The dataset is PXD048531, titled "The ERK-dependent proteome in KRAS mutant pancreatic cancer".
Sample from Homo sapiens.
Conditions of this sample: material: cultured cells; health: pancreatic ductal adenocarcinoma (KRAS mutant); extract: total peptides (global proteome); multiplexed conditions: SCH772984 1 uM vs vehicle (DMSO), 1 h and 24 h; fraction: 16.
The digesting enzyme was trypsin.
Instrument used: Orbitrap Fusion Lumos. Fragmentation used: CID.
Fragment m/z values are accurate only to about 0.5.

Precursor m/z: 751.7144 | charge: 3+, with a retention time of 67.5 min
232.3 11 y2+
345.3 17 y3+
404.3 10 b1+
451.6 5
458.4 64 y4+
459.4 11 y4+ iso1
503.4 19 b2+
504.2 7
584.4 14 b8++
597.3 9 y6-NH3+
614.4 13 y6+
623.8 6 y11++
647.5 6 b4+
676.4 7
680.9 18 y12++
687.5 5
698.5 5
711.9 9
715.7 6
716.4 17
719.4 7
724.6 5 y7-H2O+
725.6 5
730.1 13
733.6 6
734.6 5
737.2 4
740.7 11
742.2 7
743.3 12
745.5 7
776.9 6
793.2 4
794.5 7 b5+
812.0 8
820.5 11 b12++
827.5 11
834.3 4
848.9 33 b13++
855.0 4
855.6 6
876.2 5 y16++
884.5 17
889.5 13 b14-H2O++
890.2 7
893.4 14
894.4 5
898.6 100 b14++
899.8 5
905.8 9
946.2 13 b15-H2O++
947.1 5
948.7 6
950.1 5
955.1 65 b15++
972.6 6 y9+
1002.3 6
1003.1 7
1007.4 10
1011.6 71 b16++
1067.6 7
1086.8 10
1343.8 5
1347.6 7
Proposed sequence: (tmtpro)-VVSGM(ox)VNC(cam)NDDQGVLLGR - 99%
Modifications: a TMTpro tag on the N-terminus, oxidation on M5 and carbamidomethylation on C8; Molecular formula: C86[13C]7H158N26[15N]2O32S2; Theoretical neutral mass: 2252.1214 Da; Bond coverage: 13 of 17; Organism: Homo sapiens; Order not fixed by the main ion series: S3-G4, D10-Q12, G17-R18